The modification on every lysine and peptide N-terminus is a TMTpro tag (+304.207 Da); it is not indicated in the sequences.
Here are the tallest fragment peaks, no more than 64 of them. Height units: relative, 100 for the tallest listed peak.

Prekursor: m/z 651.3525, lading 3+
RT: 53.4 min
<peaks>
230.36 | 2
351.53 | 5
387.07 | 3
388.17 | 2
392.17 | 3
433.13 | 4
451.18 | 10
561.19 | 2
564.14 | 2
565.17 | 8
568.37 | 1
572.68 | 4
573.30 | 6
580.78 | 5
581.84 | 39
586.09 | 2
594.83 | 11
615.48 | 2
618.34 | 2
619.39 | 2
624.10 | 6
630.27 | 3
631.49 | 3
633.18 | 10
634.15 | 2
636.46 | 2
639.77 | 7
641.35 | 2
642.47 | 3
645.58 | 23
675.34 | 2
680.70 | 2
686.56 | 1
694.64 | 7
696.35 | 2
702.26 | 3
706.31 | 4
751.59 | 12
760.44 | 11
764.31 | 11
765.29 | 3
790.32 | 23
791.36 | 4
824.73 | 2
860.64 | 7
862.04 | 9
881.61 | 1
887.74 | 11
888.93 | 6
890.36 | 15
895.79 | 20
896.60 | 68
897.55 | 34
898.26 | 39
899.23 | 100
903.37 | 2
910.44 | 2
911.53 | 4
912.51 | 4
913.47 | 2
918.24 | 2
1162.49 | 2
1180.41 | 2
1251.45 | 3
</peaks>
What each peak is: 451.18 y1 +K; 764.31 y4 +PSE; 1162.49 y7 +QNR; 581.84 y7(2+); 696.35 y9(2+) +ND; 760.44 y10(2+) +Q; 561.19 b2 +QQ; 790.32 b4 +ND; 594.83 b7(2+) +QNR; 630.27 y8-H2O(2+); 890.36 a5; 751.59 b10(2+) or y10-H2O(2+); 645.58 prec-H2O(3+); 765.29 y4+i; 791.36 b4+i
Sequence: QQNDQNRPSEK
Chance of being right: 99%
PTMs: only the fixed ones
Molecular formula: C68[13C]14H136N22[15N]4O28
Backbone bonds with an ion: 5 of 10
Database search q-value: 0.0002
Taxon: Homo sapiens
Precursor neutral mass: 1951.036 Da

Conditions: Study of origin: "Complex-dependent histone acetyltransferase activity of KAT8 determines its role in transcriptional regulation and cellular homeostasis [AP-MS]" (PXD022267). The analysed material came from Homo sapiens. Conditions of this sample: strain: THP-1; material: cells, anti-FLAG immunoprecipitate; treatment: anti-FLAG pull-down; mixed bait: parental, FLAG-KANSL2, FLAG-KANSL3, FLAG-KAT8. The protease used was trypsin. Spectra were acquired by CID fragmentation; the instrument was Orbitrap Fusion Lumos. Low-resolution MS/MS; allow 0.5 m/z on fragment masses.